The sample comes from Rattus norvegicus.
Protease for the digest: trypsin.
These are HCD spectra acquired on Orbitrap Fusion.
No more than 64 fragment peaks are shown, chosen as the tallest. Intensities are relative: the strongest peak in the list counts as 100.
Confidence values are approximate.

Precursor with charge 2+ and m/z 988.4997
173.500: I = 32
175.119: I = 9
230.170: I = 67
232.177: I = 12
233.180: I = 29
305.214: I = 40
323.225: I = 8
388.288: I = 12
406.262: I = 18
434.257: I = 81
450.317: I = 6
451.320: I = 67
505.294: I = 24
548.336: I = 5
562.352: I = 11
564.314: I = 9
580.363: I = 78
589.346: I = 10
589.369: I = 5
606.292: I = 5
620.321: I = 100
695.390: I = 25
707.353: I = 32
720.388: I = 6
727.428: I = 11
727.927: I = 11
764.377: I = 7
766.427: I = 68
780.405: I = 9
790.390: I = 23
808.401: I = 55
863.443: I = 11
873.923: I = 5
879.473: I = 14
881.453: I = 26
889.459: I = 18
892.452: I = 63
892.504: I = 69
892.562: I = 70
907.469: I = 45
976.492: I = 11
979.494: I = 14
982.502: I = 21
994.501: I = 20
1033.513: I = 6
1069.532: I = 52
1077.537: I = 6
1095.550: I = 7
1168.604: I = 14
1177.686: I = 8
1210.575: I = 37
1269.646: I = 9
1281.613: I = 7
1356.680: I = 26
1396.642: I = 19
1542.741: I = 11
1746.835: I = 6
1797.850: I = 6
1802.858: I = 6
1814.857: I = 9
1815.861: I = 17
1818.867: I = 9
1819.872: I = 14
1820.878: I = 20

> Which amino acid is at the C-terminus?
Lysine, K.

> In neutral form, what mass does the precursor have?
Mass (neutral) 1974.985 Da, computed as (m/z − 1.00728) × 2.

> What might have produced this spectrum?
(tmtpro)-EADSTVSTDADEK(tmtpro) [very strong]

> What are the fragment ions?
451.320 = y1; 580.363 = y2; 695.390 = y3; 766.427 = y4; 881.453 = y5; 982.502 = y6; 1069.532 = y7; 1168.604 = y8; 1269.646 = y9; 1356.680 = y10; 1542.741 = y12; 434.257 = b1; 505.294 = b2; 620.321 = b3; 707.353 = b4; 808.401 = b5; 907.469 = b6; 994.501 = b7; 1095.550 = b8; 1210.575 = b9; 1281.613 = b10; 1396.642 = b11; 562.352 = y2-H2O; 863.443 = y5-H2O; 790.390 = b5-H2O; 889.459 = b6-H2O; 976.492 = b7-H2O; 1077.537 = b8-H2O; 406.262 = a1; 780.405 = a5; 879.473 = a6; 979.494 = p-H2O++; 305.214 = cleaved tag

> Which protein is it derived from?
Splicing regulatory glutamine/lysine-rich protein 1 (Srek1, Q9JKL7), residues 451 to 463.